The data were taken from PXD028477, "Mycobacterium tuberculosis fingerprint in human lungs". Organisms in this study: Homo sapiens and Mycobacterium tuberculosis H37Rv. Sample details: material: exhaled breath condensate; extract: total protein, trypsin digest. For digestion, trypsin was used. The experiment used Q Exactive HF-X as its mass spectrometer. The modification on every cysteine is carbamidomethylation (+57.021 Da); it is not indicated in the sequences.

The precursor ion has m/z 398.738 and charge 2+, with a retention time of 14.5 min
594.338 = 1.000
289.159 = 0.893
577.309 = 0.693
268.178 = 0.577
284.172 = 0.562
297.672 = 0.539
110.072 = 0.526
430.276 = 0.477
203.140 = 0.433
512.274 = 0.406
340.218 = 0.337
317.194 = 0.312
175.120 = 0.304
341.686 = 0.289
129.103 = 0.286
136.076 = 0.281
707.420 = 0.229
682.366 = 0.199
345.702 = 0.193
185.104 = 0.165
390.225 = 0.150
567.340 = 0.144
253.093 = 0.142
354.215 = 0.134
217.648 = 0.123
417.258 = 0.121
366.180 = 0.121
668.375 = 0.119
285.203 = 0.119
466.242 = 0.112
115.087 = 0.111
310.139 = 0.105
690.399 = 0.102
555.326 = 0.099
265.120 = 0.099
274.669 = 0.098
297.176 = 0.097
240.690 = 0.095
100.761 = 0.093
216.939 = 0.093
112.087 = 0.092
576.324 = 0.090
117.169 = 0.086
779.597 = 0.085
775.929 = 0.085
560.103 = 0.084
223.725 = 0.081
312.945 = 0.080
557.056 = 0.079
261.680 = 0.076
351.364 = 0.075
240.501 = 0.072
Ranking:
  KRPPDLA | 0.85
Formula: C35H61N11O10
Matched intensity: 50%
Bond coverage: 4 of 6
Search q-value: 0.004
Measured neutral mass: 795.461 Da
Peptide ends: one end was not made by the enzyme
Residues the ladder does not order: P3-D5
Peak assignments: 203.140 = y2 | 512.274 = y5 | 668.375 = y6 | 285.203 = b2 | 594.338 = b5 | 297.672 = b5++ | 707.420 = b6 | 354.215 = b6++ | 268.178 = b2-NH3 | 576.324 = b5-H2O | 577.309 = b5-NH3 | 289.159 = b5-NH3++ | 690.399 = b6-NH3 | 345.702 = b6-NH3++ | 390.225 = precursor-NH3++ | 310.139 = PPD internal | 466.242 = RPPD internal | 112.087 = imm R-NH3